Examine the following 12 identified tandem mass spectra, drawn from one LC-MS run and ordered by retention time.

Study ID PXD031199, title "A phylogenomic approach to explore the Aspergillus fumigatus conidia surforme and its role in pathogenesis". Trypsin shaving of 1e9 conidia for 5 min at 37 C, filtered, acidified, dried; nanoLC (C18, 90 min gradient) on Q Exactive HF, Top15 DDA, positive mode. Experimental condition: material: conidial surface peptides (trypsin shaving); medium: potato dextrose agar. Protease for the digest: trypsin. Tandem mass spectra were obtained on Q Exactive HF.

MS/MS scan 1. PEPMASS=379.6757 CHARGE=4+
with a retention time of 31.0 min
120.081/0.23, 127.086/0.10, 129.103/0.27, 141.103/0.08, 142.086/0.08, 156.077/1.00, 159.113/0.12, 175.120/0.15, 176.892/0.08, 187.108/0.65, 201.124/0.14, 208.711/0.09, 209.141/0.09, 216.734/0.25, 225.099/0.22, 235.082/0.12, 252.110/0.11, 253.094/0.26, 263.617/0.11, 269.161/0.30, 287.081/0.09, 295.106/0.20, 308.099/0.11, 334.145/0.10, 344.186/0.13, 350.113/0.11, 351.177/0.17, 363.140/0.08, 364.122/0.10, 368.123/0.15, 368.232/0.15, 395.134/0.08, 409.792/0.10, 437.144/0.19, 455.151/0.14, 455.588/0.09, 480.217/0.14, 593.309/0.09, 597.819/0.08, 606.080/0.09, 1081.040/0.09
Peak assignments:
156.077 y1
269.161 y2
437.144 b4-H2O
351.177 int. NHV
368.123 b3
368.232 y3
455.151 b4
350.113 b3-H2O
Candidate sequences:
1. DDHSVDVENHVIH: 0.90
Intensity explained: 32%; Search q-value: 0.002; Termini: one end was not made by the enzyme

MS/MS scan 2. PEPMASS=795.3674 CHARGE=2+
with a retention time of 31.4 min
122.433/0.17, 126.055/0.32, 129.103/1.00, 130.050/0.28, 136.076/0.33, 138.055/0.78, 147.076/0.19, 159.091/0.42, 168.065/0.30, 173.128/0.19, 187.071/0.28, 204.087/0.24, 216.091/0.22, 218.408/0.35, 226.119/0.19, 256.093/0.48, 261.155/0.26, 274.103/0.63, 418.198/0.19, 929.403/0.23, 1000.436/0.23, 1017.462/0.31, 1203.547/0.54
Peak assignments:
129.103 y1-H2O
274.103 b3
1203.547 y10
256.093 b3-H2O
159.091 immonium W
1017.462 y9
187.071 b2
261.155 y2
929.403 y8-NH3
1000.436 y9-NH3
Candidate sequences:
1. ADSIWANDRDANNK: 0.90
Intensity explained: 54%; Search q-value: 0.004; Termini: one end was not made by the enzyme

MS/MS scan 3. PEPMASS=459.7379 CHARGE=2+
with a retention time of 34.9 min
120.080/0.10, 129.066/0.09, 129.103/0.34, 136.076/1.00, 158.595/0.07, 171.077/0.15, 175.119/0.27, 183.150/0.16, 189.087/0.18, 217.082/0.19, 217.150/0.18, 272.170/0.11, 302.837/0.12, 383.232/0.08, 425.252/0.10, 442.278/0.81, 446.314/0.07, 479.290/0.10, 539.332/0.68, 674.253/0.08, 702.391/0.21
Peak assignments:
136.076 immonium Y
442.278 y4
539.332 y5
175.119 y1
702.391 y6
217.082 b2
189.087 a2
425.252 y4-NH3
Candidate sequences:
1. TDYPPLGR: 0.99
Intensity explained: 67%; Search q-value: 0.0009; Termini: one end was not made by the enzyme

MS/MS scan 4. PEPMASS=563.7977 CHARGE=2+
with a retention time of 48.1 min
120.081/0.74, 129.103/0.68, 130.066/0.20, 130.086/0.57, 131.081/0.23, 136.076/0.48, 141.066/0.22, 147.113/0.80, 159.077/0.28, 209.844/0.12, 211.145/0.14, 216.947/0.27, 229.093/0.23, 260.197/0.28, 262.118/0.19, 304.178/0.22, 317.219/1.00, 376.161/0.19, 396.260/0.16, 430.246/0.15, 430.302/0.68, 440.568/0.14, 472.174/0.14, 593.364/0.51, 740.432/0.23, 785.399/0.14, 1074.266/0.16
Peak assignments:
317.219 y3
147.113 y1
120.081 immonium F
430.302 y4
129.103 y1-H2O
130.086 y1-NH3
593.364 y5
136.076 immonium Y
260.197 y2
159.077 b2
131.081 a2
229.093 int. NN
740.432 y6
141.066 b2-H2O
262.118 int. NF
376.161 int. NNF
Candidate sequences:
1. GTNNFYIGLK: 0.99
Intensity explained: 80%; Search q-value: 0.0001; Termini: one end was not made by the enzyme

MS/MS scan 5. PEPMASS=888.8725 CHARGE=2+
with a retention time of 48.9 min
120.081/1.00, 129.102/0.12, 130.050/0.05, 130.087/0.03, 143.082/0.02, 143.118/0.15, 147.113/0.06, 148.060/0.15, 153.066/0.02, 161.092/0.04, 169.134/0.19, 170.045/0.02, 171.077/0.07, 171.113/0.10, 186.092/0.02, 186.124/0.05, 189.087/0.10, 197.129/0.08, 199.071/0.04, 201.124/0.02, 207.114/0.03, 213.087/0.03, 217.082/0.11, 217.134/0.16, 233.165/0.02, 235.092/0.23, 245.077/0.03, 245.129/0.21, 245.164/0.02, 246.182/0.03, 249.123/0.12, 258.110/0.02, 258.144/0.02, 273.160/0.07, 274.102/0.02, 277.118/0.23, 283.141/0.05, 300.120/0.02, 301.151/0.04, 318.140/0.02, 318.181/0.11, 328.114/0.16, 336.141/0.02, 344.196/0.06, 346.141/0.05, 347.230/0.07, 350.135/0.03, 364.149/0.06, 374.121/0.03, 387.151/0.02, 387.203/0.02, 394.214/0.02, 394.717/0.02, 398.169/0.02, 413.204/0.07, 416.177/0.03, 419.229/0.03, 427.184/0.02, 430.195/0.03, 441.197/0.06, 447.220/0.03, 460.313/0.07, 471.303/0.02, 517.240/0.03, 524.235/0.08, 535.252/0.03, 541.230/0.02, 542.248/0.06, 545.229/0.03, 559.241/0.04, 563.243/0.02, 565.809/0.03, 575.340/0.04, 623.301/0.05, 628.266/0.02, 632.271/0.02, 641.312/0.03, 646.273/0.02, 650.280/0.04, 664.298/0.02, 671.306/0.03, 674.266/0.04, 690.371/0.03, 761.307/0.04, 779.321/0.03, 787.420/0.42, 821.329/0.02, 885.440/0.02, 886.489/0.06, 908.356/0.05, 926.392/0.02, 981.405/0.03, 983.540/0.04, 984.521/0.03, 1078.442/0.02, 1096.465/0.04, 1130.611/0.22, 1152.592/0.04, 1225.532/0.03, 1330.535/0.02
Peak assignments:
120.081 immonium F
235.092 y2
148.060 y1
143.118 a2
217.082 y2-H2O
318.181 b3
171.113 b2
364.149 int. FES
130.050 y1-H2O
346.141 int. FES-H2O
301.151 int. DGK
981.405 y9
374.121 int. DEE
419.229 a4
1225.532 b11
350.135 int. SFD
447.220 b4
430.195 int. GKDE
416.177 int. DGKD
336.141 y3
1330.535 y12
Candidate sequences:
1. GLFESFDGKDEESTSE: 0.99
Intensity explained: 35%; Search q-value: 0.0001; Termini: one end was not made by the enzyme

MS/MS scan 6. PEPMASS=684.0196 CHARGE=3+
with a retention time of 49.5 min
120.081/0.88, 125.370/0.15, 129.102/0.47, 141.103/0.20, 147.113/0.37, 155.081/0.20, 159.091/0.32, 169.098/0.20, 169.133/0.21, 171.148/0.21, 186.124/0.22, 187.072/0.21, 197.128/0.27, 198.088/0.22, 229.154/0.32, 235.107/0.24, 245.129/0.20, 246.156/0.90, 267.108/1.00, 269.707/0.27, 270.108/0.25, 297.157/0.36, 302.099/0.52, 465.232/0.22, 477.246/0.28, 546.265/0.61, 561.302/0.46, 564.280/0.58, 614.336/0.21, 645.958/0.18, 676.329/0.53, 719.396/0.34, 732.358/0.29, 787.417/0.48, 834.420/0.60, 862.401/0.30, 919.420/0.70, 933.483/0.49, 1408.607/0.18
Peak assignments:
267.108 b2
546.265 b5-H2O
834.420 y8
564.280 b5
933.483 y9
787.417 y16^2
129.102 y1-H2O
147.113 y1
297.157 int. PAQ
719.396 y7
732.358 b7
477.246 b4
465.232 b9-H2O^2
Candidate sequences:
1. HEPLSPAQSAVVDTATDLAK: 0.90
Intensity explained: 42%; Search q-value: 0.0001; Protein: Uncharacterized protein (IFM60648_06953, A0ABQ1AM06); Position in protein: 50-69; Termini: one end was not made by the enzyme

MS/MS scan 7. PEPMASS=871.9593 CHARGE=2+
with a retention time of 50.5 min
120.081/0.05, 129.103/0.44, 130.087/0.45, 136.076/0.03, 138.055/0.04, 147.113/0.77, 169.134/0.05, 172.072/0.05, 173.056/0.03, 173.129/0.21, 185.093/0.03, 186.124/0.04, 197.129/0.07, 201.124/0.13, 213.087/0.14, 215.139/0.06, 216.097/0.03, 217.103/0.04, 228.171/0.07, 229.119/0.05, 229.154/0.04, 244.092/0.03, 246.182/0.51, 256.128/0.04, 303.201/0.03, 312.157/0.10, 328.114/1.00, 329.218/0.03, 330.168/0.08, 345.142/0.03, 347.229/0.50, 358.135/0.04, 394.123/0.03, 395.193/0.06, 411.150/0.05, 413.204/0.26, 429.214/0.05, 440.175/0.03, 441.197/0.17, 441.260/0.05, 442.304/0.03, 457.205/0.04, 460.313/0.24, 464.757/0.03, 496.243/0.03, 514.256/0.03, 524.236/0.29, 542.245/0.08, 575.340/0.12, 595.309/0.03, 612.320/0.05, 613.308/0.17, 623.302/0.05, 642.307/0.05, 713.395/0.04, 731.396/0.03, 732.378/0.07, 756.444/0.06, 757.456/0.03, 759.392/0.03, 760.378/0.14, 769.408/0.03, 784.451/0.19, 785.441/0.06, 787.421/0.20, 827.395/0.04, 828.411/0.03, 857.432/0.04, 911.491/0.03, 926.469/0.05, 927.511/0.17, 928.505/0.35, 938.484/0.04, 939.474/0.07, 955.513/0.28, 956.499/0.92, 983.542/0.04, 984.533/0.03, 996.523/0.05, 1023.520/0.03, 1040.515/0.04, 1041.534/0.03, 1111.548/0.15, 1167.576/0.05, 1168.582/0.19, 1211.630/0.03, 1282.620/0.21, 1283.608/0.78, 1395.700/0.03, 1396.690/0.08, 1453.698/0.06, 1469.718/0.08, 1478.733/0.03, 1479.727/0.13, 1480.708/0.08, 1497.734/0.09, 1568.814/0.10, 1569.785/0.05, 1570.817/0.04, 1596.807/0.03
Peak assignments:
328.114 int. PDD
956.499 b9
1283.608 b12
147.113 y1
246.182 y2
347.229 y3
130.087 y1-NH3
129.103 y1-H2O
928.505 a9
524.236 int. PVPDD
460.313 y4
173.129 int. TV-CO
787.421 y7
1168.582 b11
441.197 int. PDDI
613.308 b6
213.087 int. PD
760.378 b7
201.124 int. TV
1479.727 b14-H2O
575.340 y5
1568.814 a15
312.157 int. VPD
1497.734 b14
542.245 int. PDDIT
330.168 int. DIT
1480.708 b14-NH3
1396.690 b13
732.378 a7
197.129 int. PV
939.474 b9-NH3
228.171 y2-H2O
215.139 int. IT
120.081 immonium F
169.134 int. PV-CO
642.307 b12^2
229.119 int. DI
429.214 b8^2
441.260 int. ANVR
983.542 y9
229.154 y2-NH3
938.484 b9-H2O
457.205 b5
857.432 b8
358.135 b4
769.408 y7-H2O
244.092 b3
173.056 b2
329.218 y3-H2O
185.093 int. PD-CO
216.097 a3
442.304 y4-H2O
1596.807 b15
440.175 b5-NH3
Candidate sequences:
1. GN[Deamidated]ANVRFPVPDDITVK: 0.95
Intensity explained: 77%

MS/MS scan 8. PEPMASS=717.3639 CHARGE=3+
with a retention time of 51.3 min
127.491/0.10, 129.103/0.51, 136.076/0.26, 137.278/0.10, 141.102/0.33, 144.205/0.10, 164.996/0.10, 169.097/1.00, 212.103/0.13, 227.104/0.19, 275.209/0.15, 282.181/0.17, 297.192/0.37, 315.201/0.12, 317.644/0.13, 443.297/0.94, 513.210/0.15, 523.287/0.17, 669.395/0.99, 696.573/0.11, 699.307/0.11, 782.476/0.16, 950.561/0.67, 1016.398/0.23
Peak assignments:
169.097 int. PA
669.395 y6
443.297 y4
950.561 y9
129.103 y1-H2O
297.192 int. PAK
141.102 int. PA-CO
1016.398 b9
227.104 int. PE
282.181 int. ALP
523.287 int. PEPAK
782.476 y7
513.210 int. PNWD
275.209 y2
212.103 int. PN
699.307 b6
Candidate sequences:
1. SPNWDVDSDALPAIPEPAKK: 0.90
Intensity explained: 86%; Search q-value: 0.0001; Termini: one end was not made by the enzyme

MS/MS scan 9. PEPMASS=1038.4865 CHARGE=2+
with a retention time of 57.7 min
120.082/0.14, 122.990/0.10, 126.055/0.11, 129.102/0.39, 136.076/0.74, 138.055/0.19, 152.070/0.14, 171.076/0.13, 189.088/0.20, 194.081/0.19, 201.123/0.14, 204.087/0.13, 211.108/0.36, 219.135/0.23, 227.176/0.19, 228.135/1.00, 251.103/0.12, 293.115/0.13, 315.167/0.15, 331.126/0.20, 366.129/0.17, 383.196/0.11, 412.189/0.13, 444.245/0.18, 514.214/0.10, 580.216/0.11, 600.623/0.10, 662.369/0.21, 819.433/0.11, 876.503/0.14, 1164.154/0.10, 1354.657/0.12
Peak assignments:
228.135 b2
136.076 immonium Y
211.108 b2-NH3
219.135 y2
662.369 y6
331.126 int. QSD
189.088 int. TS
444.245 int. KDVT
366.129 int. SDY
315.167 b3
201.123 y2-H2O
120.082 immonium F
876.503 y8
171.076 int. TS-H2O
293.115 int. YE
412.189 b4-H2O
1354.657 y12
Candidate sequences:
1. VQSDYETDFDTLKDVTSL: 0.90
Intensity explained: 66%; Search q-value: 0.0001; Termini: one end was not made by the enzyme

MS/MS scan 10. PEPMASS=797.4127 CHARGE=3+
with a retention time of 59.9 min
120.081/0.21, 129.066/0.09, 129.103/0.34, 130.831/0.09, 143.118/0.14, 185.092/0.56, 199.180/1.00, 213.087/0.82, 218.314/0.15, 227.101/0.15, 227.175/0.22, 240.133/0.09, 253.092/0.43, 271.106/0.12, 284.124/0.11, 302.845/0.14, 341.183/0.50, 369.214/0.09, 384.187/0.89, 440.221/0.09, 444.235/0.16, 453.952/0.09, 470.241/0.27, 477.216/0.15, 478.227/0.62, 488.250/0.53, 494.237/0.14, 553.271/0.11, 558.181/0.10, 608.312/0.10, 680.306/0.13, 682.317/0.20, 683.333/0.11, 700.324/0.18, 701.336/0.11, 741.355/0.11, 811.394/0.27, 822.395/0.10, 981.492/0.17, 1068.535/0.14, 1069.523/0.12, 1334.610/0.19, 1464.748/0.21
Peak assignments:
199.180 a2
384.187 y3
488.250 int. PDKF
341.183 int. PDK
811.394 y7
227.175 b2
120.081 immonium F
1464.748 y14
700.324 int. PDPDKF
981.492 y9
1068.535 y10
494.237 int. DQIH
284.124 int. PEG
608.312 y5-NH3
240.133 y4-H2O^2
Candidate sequences:
1. IIPDPDKFPEGISGLADQIHDL: 0.90
Intensity explained: 45%; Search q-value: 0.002; Termini: one end was not made by the enzyme

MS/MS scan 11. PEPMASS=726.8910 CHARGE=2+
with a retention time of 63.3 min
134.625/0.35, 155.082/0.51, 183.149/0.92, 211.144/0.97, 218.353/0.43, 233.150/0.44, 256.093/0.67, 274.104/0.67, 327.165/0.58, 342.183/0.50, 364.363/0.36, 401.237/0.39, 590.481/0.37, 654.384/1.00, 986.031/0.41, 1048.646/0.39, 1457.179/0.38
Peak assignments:
654.384 y7
256.093 b3-H2O
274.104 b3
327.165 int. TGAP
342.183 int. PIM
233.150 y2
401.237 y4
Candidate sequences:
1. DTGAPIMIPVGPATL: 0.90
Intensity explained: 46%; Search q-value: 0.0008; Protein: ATP synthase subunit beta (ALT_6873, A0AAN4PNT8); Position in protein: 116-130; Termini: one end was not made by the enzyme

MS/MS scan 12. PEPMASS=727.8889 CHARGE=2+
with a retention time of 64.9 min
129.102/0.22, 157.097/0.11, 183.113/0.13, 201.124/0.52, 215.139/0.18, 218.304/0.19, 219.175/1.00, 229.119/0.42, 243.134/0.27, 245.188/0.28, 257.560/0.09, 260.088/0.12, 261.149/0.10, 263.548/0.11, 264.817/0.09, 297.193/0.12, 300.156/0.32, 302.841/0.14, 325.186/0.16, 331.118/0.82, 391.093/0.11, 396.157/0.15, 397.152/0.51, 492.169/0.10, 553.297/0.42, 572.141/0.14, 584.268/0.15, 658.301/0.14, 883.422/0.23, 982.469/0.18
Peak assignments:
553.297 int. PAGVLD
300.156 b3
245.188 y2
243.134 b2
883.422 b10
215.139 a2
982.469 b11
325.186 int. PAGV
658.301 b7
260.088 int. SGD
Candidate sequences:
1. LEGVSGDPAGVLDLL: 0.85
Intensity explained: 31%; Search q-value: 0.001; Protein: Transglycosylase SLT domain-containing protein (ALT_0883, A0AAN4PBR8); Position in protein: 138-152; Termini: one end was not made by the enzyme